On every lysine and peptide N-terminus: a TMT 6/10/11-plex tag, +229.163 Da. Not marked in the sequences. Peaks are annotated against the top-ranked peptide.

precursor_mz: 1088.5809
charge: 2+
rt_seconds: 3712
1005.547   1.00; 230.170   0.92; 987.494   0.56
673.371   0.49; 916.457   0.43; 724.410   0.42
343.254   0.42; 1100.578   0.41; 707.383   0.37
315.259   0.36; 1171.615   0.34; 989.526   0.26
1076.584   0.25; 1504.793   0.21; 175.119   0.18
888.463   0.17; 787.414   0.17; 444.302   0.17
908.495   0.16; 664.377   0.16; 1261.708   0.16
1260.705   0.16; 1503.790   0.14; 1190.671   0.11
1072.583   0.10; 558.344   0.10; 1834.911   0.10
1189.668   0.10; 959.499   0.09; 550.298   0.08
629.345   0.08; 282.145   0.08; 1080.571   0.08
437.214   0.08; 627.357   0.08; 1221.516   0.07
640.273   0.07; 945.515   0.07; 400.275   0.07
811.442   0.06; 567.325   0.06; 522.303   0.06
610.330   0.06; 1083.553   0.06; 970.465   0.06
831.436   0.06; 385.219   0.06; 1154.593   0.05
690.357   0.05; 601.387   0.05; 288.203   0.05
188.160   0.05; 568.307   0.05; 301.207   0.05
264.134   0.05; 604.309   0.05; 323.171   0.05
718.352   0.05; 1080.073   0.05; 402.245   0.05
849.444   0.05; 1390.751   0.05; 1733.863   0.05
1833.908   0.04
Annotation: 175.12 = y1+; 288.20 = y2+; 402.25 = y3+; 627.36 = y5+; 724.41 = y6+; 811.44 = y7+; 908.50 = y8+; 1005.55 = y9+; 1076.58 = y10+; 1189.67 = y11+; 1260.71 = y12+; 1503.79 = y14+; 1833.91 = y17+; 343.25 = b1+; 444.30 = b2+; 558.34 = b3+; 673.37 = b4+; 787.41 = b5+; 916.46 = b6+; 987.49 = b7+; 1100.58 = b8+; 1171.62 = b9+; 385.22 = y3-NH3+; 610.33 = y5-NH3+; 707.38 = y6-NH3+; 970.47 = b7-NH3+; 1083.55 = b8-NH3+; 1154.59 = b9-NH3+; 315.26 = a1+; 888.46 = a6+; 959.50 = a7+; 1072.58 = a8+; 1080.07 = precursor-NH3++; 264.13 = internal PPS-H2O; 282.15 = internal PPS; 323.17 = internal PPQ; 437.21 = internal PPQN; 550.30 = internal PPQNL; 604.31 = internal PPSPPQ; 230.17 = cleaved tag; 1080.57 = precursor-NH3++ isotope; 1190.67 = y11+ isotope; 1261.71 = y12+ isotope; 1504.79 = y14+ isotope
Candidate: ITNDNEALAPPSPPQNLR
Reliability: near certain, 99%
Alternative assignments: none
Modifications: only the fixed ones; Monoisotopic mass: 2175.1487 Da; Explained intensity: 86%; Cleavages seen: 16 of 17; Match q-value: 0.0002; Species: Drosophila melanogaster; Order not shown by the fragments: P14-Q15

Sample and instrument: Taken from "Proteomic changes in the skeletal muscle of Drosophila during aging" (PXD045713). Organism of origin: Drosophila melanogaster. Experimental condition: run type: fraction series; strain: w1118; material: thorax (skeletal muscle), male; mixed conditions: age 1 week and 8 weeks; fraction: 11. Protease for the digest: trypsin. The instrument was Orbitrap Fusion, and the fragmentation method was HCD.